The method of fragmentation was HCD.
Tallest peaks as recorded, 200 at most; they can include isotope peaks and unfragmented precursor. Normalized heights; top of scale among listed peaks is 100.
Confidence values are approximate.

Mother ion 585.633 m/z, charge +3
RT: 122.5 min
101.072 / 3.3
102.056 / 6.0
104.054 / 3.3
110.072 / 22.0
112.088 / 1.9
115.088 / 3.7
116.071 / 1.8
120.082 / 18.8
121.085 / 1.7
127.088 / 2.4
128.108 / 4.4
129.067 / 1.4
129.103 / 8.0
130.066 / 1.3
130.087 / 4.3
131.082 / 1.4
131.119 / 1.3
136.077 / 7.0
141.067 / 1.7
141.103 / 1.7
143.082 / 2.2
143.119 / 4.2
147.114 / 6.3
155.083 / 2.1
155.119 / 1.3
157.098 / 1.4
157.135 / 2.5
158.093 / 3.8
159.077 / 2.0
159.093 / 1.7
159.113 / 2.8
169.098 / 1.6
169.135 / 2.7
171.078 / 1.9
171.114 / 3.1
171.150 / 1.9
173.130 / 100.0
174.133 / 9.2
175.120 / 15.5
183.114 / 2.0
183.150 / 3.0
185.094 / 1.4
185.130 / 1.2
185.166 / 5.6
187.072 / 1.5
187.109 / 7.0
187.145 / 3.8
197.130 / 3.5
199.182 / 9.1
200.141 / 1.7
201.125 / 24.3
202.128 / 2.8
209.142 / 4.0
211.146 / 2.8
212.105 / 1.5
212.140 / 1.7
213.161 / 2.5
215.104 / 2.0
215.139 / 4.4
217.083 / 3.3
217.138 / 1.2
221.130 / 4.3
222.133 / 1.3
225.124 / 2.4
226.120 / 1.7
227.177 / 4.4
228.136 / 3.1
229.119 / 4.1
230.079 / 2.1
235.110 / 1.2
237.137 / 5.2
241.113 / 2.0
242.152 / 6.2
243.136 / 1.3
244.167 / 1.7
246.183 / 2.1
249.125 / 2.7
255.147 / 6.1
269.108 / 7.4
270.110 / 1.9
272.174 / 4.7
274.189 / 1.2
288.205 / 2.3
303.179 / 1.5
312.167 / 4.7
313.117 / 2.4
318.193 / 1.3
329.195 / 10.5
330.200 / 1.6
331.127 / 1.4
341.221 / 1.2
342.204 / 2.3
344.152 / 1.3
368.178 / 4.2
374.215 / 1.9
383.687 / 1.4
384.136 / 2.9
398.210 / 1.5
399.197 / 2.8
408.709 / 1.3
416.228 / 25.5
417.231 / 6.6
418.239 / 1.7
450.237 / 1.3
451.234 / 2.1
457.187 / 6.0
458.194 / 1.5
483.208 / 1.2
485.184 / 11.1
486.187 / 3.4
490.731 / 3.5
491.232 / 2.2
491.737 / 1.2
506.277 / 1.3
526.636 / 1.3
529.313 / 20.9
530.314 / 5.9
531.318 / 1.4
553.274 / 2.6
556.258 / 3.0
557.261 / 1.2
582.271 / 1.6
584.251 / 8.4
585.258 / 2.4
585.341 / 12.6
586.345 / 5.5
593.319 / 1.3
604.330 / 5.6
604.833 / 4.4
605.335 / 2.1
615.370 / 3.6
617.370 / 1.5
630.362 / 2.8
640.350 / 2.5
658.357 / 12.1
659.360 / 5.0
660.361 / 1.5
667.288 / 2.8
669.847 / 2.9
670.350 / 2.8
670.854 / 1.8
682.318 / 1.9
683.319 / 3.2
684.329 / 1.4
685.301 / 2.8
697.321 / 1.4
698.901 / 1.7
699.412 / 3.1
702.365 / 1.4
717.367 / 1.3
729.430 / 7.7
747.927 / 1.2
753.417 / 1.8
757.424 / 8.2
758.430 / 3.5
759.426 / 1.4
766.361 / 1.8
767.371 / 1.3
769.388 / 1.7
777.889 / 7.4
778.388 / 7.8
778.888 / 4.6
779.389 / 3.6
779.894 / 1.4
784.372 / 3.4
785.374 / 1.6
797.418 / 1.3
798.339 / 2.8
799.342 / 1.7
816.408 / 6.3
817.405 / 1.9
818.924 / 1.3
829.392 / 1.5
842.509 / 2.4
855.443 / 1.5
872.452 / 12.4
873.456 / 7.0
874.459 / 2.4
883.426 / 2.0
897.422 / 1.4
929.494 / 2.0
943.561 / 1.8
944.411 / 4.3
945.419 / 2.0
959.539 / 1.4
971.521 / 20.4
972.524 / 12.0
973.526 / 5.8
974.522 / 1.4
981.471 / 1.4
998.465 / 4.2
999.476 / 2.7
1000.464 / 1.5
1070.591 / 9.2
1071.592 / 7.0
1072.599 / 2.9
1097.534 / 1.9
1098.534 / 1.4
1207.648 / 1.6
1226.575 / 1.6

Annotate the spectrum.
102.056  immonium E
104.054  immonium M
110.072  immonium H
112.088  immonium R-NH3
127.088  internal GP-CO
155.083  internal GP
158.093  y1-NH3
173.130  a2
174.133  a2 iso1
175.120  y1
183.114  b2-H2O
187.109  internal VD-CO
187.145  internal LT-CO
197.130  internal LT-H2O
201.125  b2
202.128  b2 iso1
209.142  internal HV-CO
215.104  internal VD
215.139  internal LT
217.083  internal TD
225.124  internal EL-H2O
229.119  internal VE
237.137  internal HV
241.113  internal MH-CO
243.136  internal EL
255.147  y2-NH3
269.108  internal MH
270.110  internal MH iso1
272.174  y2
312.167  y3-NH3
329.195  y3
330.200  y3 iso1
342.204  internal VEL
368.178  internal MHV
383.687  b7-H2O++
384.136  internal DMH
399.197  y4-NH3
416.228  y4
417.231  y4 iso1
451.234  internal HVVD
483.208  internal DMHV
485.184  internal TDMH
486.187  internal TDMH iso1
490.731  b9-H2O++
491.232  b9-H2O++ iso1
491.737  b9-H2O++ iso2
529.313  y5
530.314  y5 iso1
531.318  y5 iso2
604.330  y11++
604.833  y11++ iso1
605.335  y11++ iso2
640.350  y6-H2O
658.357  y6
659.360  y6 iso1
660.361  y6 iso2
667.288  b6-H2O
669.847  y12++
670.350  y12++ iso1
670.854  y12++ iso2
685.301  b6
757.424  y7
758.430  y7 iso1
766.361  b7-H2O
767.371  b7-H2O iso1
777.889  y14++
778.388  y14++ iso1
778.888  y14++ iso2
779.389  y14++ iso3
784.372  b7
785.374  b7 iso1
872.452  y8
873.456  y8 iso1
874.459  y8 iso2
971.521  y9
972.524  y9 iso1
973.526  y9 iso2
974.522  y9 iso3
998.465  b9
999.476  b9 iso1
1070.591  y10
1071.592  y10 iso1
1072.599  y10 iso2
1097.534  b10
1098.534  b10 iso1
1207.648  y11
1226.575  b11

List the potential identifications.
SLTDMHVVDVELSGPR (firm, 99%)

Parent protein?
Aspartate dehydrogenase domain-containing protein (ASPDH, A6ND91), residues 218 to 233.

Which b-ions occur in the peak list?
b2, b6, b7, b9, b10 and b11.